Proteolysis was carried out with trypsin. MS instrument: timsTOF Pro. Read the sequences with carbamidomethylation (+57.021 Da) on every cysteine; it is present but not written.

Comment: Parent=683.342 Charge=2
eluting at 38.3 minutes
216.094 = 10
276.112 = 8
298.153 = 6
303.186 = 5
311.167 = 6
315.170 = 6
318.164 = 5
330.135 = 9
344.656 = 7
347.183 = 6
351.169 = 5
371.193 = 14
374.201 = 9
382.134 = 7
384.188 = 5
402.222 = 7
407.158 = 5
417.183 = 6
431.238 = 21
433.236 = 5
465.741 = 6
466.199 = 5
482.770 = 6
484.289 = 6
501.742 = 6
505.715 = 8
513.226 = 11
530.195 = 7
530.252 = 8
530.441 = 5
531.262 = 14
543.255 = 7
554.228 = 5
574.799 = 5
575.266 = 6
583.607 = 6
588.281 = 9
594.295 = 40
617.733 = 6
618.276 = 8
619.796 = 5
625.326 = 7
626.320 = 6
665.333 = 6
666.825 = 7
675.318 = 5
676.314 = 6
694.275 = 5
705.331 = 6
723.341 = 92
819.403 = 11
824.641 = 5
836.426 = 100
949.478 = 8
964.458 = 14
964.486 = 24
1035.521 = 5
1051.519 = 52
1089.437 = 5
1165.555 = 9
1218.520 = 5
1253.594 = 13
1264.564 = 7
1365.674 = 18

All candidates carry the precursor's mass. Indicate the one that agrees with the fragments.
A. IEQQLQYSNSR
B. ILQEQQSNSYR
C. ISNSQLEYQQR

Option C.

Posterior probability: 99%
Ion assignments:
315.170 b_3
371.193 int QLE
384.188 b_4-H2O
431.238 y_3
513.226 b_5-NH3
530.252 b_5
594.295 y_4
618.276 y_10-NH3++
625.326 b_6-H2O
626.320 b_6-NH3
705.331 y_5-H2O
723.341 y_5
819.403 y_6-NH3
836.426 y_6
964.486 y_7
1051.519 y_8
1165.555 y_9
1365.674 p